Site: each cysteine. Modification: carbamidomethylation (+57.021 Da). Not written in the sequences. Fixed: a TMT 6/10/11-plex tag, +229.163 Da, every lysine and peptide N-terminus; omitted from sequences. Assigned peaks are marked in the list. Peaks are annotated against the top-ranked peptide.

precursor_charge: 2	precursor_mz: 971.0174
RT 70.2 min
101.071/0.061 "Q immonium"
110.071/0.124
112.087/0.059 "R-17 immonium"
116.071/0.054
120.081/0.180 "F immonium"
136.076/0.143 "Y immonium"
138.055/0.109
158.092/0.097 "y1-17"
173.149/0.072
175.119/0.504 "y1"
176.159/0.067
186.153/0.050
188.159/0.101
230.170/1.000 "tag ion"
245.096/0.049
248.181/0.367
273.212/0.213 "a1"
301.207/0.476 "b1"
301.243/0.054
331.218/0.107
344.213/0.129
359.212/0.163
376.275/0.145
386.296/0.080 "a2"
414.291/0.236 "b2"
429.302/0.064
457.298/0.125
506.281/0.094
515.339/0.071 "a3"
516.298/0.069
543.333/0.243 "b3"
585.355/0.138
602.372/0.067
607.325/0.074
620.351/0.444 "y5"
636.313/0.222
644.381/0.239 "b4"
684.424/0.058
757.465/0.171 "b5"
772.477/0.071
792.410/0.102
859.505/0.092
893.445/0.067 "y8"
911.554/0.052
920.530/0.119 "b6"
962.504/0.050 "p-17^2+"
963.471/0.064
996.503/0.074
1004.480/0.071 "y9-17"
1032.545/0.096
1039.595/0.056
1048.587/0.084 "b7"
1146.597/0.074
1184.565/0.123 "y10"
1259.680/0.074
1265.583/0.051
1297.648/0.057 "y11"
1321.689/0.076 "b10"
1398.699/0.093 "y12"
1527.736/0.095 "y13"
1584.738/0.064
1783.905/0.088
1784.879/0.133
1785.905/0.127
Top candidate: AIETIYQGTDFQGIR
Est. probability: 99%
Molecular formula: C84[13C]4H138N21[15N]O27; Precursor mass error: -0.2 ppm; Explained intensity: 58%; Protein match: Disintegrin and metalloproteinase domain-containing protein 10 (adam10a, A0A669EAS2); Taxon: Oreochromis niloticus; Order not shown by the fragments: G8-D10, F11-I14

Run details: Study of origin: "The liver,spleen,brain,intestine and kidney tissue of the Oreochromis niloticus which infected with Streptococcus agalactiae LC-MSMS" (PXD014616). Derived from Oreochromis niloticus niloticus. Sample conditions: fraction: 10. The protease here was trypsin. The measurements used Q Exactive as the mass spectrometer and HCD for fragmentation.